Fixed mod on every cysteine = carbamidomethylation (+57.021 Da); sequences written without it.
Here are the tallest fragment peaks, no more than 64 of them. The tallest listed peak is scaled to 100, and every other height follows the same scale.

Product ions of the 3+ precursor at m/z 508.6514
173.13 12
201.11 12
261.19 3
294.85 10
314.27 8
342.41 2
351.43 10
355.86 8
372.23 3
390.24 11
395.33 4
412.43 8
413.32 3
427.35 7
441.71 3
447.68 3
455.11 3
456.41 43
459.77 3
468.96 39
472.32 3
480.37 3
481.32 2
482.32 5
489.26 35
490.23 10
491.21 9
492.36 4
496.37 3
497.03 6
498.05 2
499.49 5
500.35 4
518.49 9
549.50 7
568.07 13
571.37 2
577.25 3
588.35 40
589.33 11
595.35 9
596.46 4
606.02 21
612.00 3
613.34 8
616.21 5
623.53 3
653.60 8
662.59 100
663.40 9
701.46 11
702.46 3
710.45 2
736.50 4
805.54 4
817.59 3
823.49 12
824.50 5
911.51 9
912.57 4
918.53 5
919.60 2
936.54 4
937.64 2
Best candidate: SILLSVPLLVVENK
ID confidence: 0.99
Alternative assignments: none
Monoisotopic mass: 1522.9334 Da; Mass error: -0.7 ppm; Matched intensity: 83%; Bonds covered: 10 of 13; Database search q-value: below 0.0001
Labelled peaks: a(2) = 173.13 | b(2) = 201.11 | y(2) = 261.19 | y(5) 2+ = 294.85 | b(3) = 314.27 | y(6) 2+ = 351.43 | b(7) 2+ = 355.86 | y(3)-H2O = 372.23 | y(3) = 390.24 | b(8) 2+ = 412.43 | b(4) = 427.35 | y(8) 2+ = 456.41 | b(9) 2+ = 468.96 | y(4) = 489.26 | y(4) M+1 = 490.23 | b(5)-H2O = 496.37 | b(10) 2+ = 518.49 | y(10) 2+ = 549.50 | b(11) 2+ = 568.07 | y(5) = 588.35 | y(5) M+1 = 589.33 | b(6)-H2O = 595.35 | b(6)-H2O M+1 = 596.46 | y(11) 2+ = 606.02 | b(6) = 613.34 | y(12)-H2O 2+ = 653.60 | y(12) 2+ = 662.59 | y(6) = 701.46 | y(6) M+1 = 702.46 | b(7) = 710.45 | b(8)-H2O = 805.54 | b(8) = 823.49 | b(8) M+1 = 824.50 | y(8) = 911.51 | y(8) M+1 = 912.57 | b(9) = 936.54 | b(9) M+1 = 937.64

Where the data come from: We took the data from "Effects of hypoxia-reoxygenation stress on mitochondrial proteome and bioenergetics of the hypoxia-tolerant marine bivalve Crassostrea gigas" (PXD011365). Taxon: Magallana gigas. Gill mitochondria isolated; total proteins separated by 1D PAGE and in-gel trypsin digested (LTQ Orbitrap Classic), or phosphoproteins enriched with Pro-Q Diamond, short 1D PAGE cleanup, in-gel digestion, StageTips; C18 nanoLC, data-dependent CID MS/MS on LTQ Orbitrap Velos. Recorded for this sample: material: gill mitochondria; extract: phosphoprotein-enriched mitochondrial proteins. Digestion: trypsin. Low-resolution MS/MS; allow 0.5 m/z on fragment masses.